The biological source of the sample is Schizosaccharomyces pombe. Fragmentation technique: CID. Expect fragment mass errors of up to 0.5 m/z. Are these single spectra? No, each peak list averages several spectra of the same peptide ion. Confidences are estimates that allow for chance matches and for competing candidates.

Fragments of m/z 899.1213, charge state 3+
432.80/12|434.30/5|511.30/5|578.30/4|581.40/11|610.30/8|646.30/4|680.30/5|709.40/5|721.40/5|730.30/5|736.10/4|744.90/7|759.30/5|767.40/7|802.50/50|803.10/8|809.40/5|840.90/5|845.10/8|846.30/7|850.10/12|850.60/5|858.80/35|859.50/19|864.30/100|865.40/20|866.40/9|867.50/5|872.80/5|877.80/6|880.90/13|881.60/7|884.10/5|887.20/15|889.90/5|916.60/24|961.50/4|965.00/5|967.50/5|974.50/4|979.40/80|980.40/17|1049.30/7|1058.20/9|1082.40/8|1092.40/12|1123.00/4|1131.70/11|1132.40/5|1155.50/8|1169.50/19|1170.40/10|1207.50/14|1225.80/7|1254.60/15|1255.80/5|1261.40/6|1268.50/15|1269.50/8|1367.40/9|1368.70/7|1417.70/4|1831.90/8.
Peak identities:
432.80 → y8++
434.30 → y4
578.30 → b11++
581.40 → y5
680.30 → y6
709.40 → b13++
721.40 → y13++
730.30 → b7
744.90 → b14++
767.40 → y7
802.50 → b15++
850.10 → b16-H2O++
858.80 → b16++
864.30 → y8
865.40 → y8 13C
916.60 → b17++
961.50 → y9-H2O
965.00 → b18++
974.50 → y18-H2O++
979.40 → y9
980.40 → y9 13C
1058.20 → b20++
1092.40 → y10
1131.70 → b21++
1155.50 → b11
1207.50 → y11
1225.80 → b23++
1254.60 → b12
1417.70 → b13
1831.90 → b17
Rank 1: VIATTDEKPSIVYADIDPSVM[+15.9949]STAR (prob. 99%)
Modifications: oxidation on M21
Matched intensity: 66%
Residues whose order the peaks leave open: V1-E7, K8-I11, S22-T23, A24-R25